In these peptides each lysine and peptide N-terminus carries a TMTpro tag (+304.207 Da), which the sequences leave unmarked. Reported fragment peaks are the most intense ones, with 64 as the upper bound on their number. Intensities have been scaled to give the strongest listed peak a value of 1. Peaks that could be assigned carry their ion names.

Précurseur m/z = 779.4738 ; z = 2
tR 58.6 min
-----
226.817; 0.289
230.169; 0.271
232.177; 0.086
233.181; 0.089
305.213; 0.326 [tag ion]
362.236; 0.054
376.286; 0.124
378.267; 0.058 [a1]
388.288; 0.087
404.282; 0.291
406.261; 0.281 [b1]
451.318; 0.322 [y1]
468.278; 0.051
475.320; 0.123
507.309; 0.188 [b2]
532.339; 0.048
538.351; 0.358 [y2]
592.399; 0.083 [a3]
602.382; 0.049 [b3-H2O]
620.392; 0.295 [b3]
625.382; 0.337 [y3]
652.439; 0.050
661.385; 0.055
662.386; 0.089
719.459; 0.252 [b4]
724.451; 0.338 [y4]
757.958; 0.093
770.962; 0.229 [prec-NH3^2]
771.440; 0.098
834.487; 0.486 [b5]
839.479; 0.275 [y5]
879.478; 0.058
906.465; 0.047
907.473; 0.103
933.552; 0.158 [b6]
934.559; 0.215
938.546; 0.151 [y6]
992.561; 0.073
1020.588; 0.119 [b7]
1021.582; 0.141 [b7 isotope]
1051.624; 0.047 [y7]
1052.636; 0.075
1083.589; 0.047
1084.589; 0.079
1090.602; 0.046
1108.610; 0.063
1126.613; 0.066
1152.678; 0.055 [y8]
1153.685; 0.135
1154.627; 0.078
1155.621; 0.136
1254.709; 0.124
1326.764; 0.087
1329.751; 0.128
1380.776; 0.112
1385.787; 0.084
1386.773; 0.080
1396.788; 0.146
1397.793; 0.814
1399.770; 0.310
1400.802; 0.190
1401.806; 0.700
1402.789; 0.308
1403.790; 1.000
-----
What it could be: {"TTLVDVSSK": "99%"}
Modifications: only the fixed ones
Monoisotopic mass: 1556.9271 Da
Precursor mass error: +3.8 ppm
Explained intensity: 39%
Bonds covered: 8 of 8
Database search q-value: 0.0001
From protein: Uncharacterized protein (Bd1948, Q6MLQ9)
Organism: Bdellovibrio bacteriovorus
Precursor neutral mass: 1556.933 Da

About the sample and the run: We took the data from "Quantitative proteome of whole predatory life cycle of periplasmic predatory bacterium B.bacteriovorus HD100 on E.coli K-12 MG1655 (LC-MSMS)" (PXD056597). Sample species: Bdellovibrio bacteriovorus HD100. Sample details: strain: HD100 and K-12 MG1655; material: cell pellet; genotype: wild type; medium: Ca/HEPES buffer. Protein digestion was performed with trypsin. Mass spectrometer: Orbitrap Fusion Lumos.